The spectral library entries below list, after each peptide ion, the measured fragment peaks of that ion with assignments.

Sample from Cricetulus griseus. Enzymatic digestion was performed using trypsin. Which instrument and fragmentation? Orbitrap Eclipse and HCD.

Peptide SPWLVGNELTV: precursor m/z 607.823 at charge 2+
129.102, 15% | 132.102, 14% | 136.076, 30% | 143.118, 17% | 149.045, 14% | 157.097, 18% [a2] | 157.133, 17% | 159.092, 37% [imm. W]
173.129, 17% | 175.119, 14% | 185.093, 14% [b2] | 197.129, 17% | 199.181, 16% | 201.124, 26% [y2-H2O] | 204.133, 12% | 215.140, 35%
219.134, 100% [y2] | 221.086, 30% | 225.044, 25% | 239.096, 20% | 243.134, 14% | 245.130, 10% | 256.143, 12% | 284.138, 17%
299.062, 13% | 301.116, 12% [int. GNE] | 354.164, 11% | 371.173, 46% [b3] | 375.231, 12% | 397.227, 18% [int. PWL] | 442.221, 11% | 456.262, 12% [a4]
475.250, 12% | 476.263, 25% | 484.260, 41% [b4] | 488.323, 13% | 513.265, 14% | 515.249, 10% | 532.270, 40% | 548.245, 17%
580.305, 12% | 581.318, 11% | 583.326, 26% [b5] | 589.316, 11% | 614.312, 20% [y6-H2O] | 646.370, 31% | 661.328, 43% | 693.393, 15%
694.387, 17% | 713.373, 11% [y7-H2O] | 754.383, 10% [b7] | 760.488, 15% | 761.404, 12% | 774.415, 30% | 796.409, 10% | 807.481, 10%
848.428, 17% | 866.406, 26% [b8-NH3] | 878.522, 11% | 883.432, 89% [b8] | 901.441, 10% | 903.453, 17% | 919.476, 12% | 1063.525, 11%
How sure: 0.99